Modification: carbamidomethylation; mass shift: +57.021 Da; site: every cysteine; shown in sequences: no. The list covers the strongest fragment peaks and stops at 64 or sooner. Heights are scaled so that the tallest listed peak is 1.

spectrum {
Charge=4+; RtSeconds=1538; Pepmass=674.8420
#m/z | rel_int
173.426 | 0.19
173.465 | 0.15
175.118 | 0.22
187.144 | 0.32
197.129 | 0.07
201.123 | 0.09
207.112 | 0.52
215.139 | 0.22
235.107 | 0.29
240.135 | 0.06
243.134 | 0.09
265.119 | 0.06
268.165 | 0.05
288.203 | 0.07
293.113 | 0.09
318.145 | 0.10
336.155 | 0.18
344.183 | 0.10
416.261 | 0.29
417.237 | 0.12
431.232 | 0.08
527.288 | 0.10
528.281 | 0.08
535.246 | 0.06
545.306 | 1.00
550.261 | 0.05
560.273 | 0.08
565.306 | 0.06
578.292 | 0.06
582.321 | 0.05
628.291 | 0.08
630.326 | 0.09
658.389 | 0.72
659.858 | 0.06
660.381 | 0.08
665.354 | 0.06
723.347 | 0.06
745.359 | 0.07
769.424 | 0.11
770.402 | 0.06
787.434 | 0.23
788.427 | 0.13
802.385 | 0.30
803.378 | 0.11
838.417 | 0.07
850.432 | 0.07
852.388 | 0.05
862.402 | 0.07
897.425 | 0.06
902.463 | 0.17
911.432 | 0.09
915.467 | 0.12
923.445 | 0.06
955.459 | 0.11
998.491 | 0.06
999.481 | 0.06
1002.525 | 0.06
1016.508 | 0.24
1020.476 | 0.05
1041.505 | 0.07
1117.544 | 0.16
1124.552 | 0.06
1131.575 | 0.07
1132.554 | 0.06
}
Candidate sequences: {"YATLEYEKPKDQITNDEIEQIR": "secure"}
PTMs: none | Cleavages seen: 14 of 21 | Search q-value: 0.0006 | Neutral mass: 2695.339 Da
Peak labels: y1 (175.118), internal-TL-CO (187.144), internal-TL-H2O (197.129), a2 (207.112), internal-TL (215.139), b2 (235.107), internal-LE (243.134), internal-EY-CO (265.119), y2 (288.203), internal-EY (293.113), b3-H2O (318.145), b3 (336.155), internal-TLE (344.183), y3 (416.261), b4-H2O (431.232), y4-H2O (527.288), y4-NH3 (528.281), y4 (545.306), b5-H2O (560.273), b5 (578.292), internal-PKDQI (582.321), y5 (658.389), b6-H2O (723.347), y6-H2O (769.424), y6-NH3 (770.402), y6 (787.434), b7-H2O (852.388), y7 (902.463), b16²⁺ (955.459), b8 (998.491), y8-NH3 (999.481), y8 (1016.508), y9 (1117.544), y18²⁺ (1124.552), b19-NH3²⁺ (1132.554)

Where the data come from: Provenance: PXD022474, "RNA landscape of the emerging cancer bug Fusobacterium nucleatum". Source organism: Fusobacterium nucleatum subsp. nucleatum ATCC 23726. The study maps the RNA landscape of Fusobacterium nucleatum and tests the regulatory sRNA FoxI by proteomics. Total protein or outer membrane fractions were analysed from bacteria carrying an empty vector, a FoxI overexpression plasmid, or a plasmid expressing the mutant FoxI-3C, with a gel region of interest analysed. The sample: strain: ATCC 23726. Enzyme: trypsin. Instrument: Orbitrap Fusion (fragmentation by HCD).